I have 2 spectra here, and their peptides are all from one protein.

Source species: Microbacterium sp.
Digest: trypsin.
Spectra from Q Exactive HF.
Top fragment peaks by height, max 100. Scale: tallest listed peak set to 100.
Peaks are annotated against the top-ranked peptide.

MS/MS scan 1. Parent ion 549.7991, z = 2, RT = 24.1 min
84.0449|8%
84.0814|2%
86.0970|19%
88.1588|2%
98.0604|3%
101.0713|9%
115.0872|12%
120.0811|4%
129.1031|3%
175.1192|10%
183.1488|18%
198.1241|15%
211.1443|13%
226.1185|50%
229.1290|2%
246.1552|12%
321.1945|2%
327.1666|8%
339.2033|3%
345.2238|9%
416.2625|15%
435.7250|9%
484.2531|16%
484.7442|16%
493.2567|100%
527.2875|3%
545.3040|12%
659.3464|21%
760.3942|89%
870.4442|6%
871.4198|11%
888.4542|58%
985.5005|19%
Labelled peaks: 493.2567 [y9^2+]; 760.3942 [y7]; 888.4542 [y8]; 226.1185 [int PQ]; 659.3464 [y6]; 86.0970 [imm(L/I)]; 985.5005 [y9]; 183.1488 [a2]; 484.7442 [y9-NH3^2+]; 484.2531 [y9-H2O^2+]; 198.1241 [int PQ-CO]; 416.2625 [y4]; 211.1443 [b2]; 246.1552 [y2]; 545.3040 [y5]; 871.4198 [y8-NH3]; 175.1192 [y1]; 435.7250 [y8-H2O^2+]; 101.0713 [imm(Q)]; 345.2238 [y3]; 327.1666 [int PQT]; 84.0449 [imm(E-H2O)]; 870.4442 [y8-H2O]; 339.2033 [b3]; 321.1945 [b3-H2O]; 229.1290 [y2-NH3]
Best candidate: IPQTNEAVAR (0.99)

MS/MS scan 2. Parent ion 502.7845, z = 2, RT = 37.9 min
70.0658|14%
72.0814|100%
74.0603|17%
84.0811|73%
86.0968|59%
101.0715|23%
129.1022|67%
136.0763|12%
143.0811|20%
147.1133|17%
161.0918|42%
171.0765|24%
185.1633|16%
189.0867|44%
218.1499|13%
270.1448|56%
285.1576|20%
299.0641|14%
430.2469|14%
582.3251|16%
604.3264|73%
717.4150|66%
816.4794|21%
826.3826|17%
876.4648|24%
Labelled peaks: 72.0814 [imm(V)]; 604.3264 [y6]; 84.0811 [imm(K-NH3)]; 129.1022 [y1-H2O]; 717.4150 [y7]; 86.0968 [imm(L/I)]; 270.1448 [b3-H2O]; 189.0867 [b2]; 161.0918 [a2]; 171.0765 [b2-H2O]; 816.4794 [y8]; 147.1133 [y1]; 74.0603 [a1]; 218.1499 [y2]
Best candidate: TSVLAESVAK (0.99)

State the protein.
Uncharacterized protein (NMQ05_11275, A0ACD4B225, Microbacterium maritypicum).

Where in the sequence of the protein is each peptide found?
TSVLAESVAK (113-122), IPQTNEAVAR (144-153).

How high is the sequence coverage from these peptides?
Coverage: 20 of 442 residues, 5%.